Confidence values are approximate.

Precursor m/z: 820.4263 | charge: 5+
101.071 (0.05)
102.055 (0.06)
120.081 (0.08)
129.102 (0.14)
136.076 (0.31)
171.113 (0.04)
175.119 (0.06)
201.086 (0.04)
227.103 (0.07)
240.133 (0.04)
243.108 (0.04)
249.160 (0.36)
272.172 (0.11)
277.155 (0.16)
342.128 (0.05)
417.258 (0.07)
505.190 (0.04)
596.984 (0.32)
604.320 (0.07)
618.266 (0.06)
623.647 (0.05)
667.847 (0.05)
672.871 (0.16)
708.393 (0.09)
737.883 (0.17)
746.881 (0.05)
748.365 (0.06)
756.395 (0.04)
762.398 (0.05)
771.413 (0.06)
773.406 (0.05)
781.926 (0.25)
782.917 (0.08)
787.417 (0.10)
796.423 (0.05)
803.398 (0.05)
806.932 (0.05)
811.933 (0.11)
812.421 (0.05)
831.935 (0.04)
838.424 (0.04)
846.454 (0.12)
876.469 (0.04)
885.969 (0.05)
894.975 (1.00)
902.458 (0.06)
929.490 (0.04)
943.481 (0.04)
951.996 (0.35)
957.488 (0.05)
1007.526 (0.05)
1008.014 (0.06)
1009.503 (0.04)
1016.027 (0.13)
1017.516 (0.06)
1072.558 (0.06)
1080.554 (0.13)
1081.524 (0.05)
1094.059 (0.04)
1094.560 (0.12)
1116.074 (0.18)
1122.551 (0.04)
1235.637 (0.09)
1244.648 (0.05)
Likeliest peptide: YLPEDYLGKVYGIVGTVAEQNPEFAPFARDILDNKR (prob. 90%)
Elemental formula: C188H285N47O56; Error: +1.3 ppm; Cleavages seen: 14 of 35; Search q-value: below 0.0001; Source protein: DNA topoisomerase (Amuc_0898, B2UQJ6); Residues: 338-373; Taxon: Akkermansia muciniphila; Precursor neutral mass: 4097.095 Da
Explained peaks: y1 = 175.119 | y3 = 417.258 | y11 2+ = 672.871 | y12 2+ = 708.393 | y13 2+ = 781.926 | y14 2+ = 846.454 | y15 2+ = 894.975 | y15 3+ = 596.984 | y16 2+ = 951.996 | y17 2+ = 1016.027 | y18 2+ = 1080.554 | y19 2+ = 1116.074 | y22 2+ = 1244.648 | b2 = 277.155 | b13 2+ = 756.395 | y13-NH3 2+ = 773.406 | y15-H2O 2+ = 885.969 | y16-NH3 2+ = 943.481 | y22-H2O 2+ = 1235.637 | a2 = 249.160 | LG internal = 171.113 | AE internal = 201.086 | PE internal = 227.103 | QN internal = 243.108 | PED internal = 342.128 | PEDY internal = 505.190 | immonium Q = 101.071 | immonium E = 102.055 | immonium F = 120.081 | immonium Y = 136.076

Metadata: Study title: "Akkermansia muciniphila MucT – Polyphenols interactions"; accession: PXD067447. Source organism: Akkermansia muciniphila ATCC BAA-835. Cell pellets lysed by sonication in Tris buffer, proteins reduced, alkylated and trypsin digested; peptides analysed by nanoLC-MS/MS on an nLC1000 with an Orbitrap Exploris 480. Experimental condition: strain: MucT (ATCC BAA-835); material: cells; medium: basal medium; treatment: vehicle control; time: 21 h. Enzymatic digestion was performed using trypsin. Spectra were acquired by HCD fragmentation; the instrument was Orbitrap Exploris 480.